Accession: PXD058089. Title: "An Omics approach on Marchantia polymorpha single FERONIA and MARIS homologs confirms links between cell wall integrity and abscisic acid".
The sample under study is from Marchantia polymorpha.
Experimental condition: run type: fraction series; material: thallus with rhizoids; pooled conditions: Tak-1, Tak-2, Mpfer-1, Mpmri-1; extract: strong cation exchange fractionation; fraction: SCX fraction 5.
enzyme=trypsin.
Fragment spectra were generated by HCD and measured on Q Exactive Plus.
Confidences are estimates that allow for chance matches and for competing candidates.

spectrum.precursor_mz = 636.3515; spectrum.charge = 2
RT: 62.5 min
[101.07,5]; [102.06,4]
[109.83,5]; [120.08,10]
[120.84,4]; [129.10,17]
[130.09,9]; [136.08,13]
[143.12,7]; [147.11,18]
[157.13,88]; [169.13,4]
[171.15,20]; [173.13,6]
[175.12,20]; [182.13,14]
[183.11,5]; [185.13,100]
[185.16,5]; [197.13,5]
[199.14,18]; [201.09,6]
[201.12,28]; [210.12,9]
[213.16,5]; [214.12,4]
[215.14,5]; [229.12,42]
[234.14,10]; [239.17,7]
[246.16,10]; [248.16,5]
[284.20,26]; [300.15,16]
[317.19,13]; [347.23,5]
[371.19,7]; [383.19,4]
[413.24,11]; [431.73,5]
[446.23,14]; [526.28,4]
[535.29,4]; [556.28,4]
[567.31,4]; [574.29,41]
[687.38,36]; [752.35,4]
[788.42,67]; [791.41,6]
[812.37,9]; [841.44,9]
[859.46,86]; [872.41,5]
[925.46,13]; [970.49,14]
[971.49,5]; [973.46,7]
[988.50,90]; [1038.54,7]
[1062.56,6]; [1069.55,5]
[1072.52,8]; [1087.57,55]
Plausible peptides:
1. AIVEATLQEAAR (prob. 99%)
Mods: none
Elemental formula: C54H94N16O19
Mass error: +0.3 ppm
Intensity explained: 75%
Bonds covered: 10 of 11
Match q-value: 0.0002
Protein: Uncharacterized protein (AXG93_815s1060, A0A176W1T2)
Neutral mass: 1270.688 Da
Residues the ladder does not order: A1-I2
Ions assigned: immonium Q = 101.07; immonium E = 102.06; a2 = 157.13; y1 = 175.12; b2 = 185.13; internal IV-CO = 185.16; internal TL-H2O = 197.13; internal EA = 201.09; internal VE-CO = 201.12; internal IV = 213.16; internal TL = 215.14; internal VE = 229.12; y2 = 246.16; b3 = 284.20; internal VEA = 300.15; y3 = 317.19; internal LQE = 371.19; b4 = 413.24; y4 = 446.23; y10-H2O^2 = 535.29; y5-H2O = 556.28; y5 = 574.29; y6 = 687.38; y7 = 788.42; y8-H2O = 841.44; y8 = 859.46; y9-H2O = 970.49; y9-NH3 = 971.49; y9 = 988.50; y10 = 1087.57